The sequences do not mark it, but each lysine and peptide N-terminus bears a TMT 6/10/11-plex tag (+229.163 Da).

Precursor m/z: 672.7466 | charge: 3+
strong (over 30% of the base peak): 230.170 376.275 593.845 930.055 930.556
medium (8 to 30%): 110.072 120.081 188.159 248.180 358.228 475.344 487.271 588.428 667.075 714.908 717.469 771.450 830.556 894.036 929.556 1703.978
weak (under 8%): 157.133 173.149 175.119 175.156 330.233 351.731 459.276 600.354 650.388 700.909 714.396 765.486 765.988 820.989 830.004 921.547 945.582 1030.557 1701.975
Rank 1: QELNKDLELVK [secure]
Mods: only the fixed ones; Formula: C82[13C]12H161N18[15N]3O26; Calculated mass: 2015.2235 Da; Bonds covered: 10 of 10; Protein match: Apolipoprotein A-I (APOA1, A0A9L0RR06); Position in protein: 107-117; Species: Equus caballus; Observed mass: 2015.218 Da; Order taken from the database: none
What each peak is: 230.17 intact tag | 330.23 a1 | 358.23 b1 | 376.28 y1 | 459.28 a2 | 475.34 y2 | 487.27 b2 | 588.43 y3 | 593.85 b6(2+) | 600.35 b3 | 650.39 b7(2+) | 667.08 p-17(3+) | 714.40 b4 | 714.91 b8(2+) | 717.47 y4 | 765.49 y9(2+) | 765.99 y9(2+) M+1 | 771.45 b9(2+) | 820.99 b10(2+) | 830.00 y10(2+) | 830.56 y5 | 945.58 y6

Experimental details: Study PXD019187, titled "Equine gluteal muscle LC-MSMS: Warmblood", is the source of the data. This one is from Equus caballus. The study asks which molecular changes drive myofibrillar myopathy (MFM) in Warmblood horses. Gluteus medius biopsies from 5 MFM and 4 control Warmblood horses were profiled by TMT10 quantitative proteomics alongside a separate mRNA-seq dataset. Experimental condition: strain: Warmblood; material: gluteus medius muscle; mixed groups: myofibrillar myopathy and control horses in one TMT10 set; extract: RIPA buffer protein extract, tryptic peptides. Peptides were generated by digestion with trypsin. Instrument of acquisition: Q Exactive HF.